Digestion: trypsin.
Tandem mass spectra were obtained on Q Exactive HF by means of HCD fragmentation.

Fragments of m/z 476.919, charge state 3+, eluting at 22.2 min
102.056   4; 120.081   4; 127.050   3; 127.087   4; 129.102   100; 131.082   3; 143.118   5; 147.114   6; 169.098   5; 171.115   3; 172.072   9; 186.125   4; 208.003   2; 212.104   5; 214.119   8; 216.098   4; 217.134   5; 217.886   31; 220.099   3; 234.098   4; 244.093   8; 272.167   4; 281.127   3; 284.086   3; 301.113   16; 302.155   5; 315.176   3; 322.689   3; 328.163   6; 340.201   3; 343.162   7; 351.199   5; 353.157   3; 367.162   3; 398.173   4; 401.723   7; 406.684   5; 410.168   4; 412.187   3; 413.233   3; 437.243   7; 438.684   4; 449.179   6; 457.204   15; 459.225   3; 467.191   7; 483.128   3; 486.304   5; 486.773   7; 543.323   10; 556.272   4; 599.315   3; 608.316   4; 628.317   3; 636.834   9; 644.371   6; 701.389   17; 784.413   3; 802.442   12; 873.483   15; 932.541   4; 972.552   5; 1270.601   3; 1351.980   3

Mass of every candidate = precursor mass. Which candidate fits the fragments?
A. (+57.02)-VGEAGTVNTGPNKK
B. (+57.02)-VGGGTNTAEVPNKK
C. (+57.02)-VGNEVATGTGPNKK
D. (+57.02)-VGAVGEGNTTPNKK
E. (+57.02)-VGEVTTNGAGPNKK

Answer: C
Count the b and y ions that match: 10 for A, 6 for B, 20 for C, 7 for D and 8 for E.

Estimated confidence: high
Fragment matches:
ion	m/z
a1	129.102
y7	701.389
int. GNE	301.113
y9	873.483
b4	457.204
y8	802.442
y5	543.323
int. GN	172.072
y13(2+)	636.834
int. NE	244.093
b2	214.119
y9(2+)	437.243
y8(2+)	401.723
y10(2+)	486.773
int. NEV	343.162
y6	644.371
y1	147.114
b3	328.163
y4	486.304
y10	972.552
int. PN	212.104
y7(2+)	351.199
y12(2+)	608.316
b5	556.272
y5(2+)	272.167
immonium E	102.056
int. GTG	216.098
a2	186.125
y13-NH3(2+)	628.317
y12-H2O(2+)	599.315
y6(2+)	322.689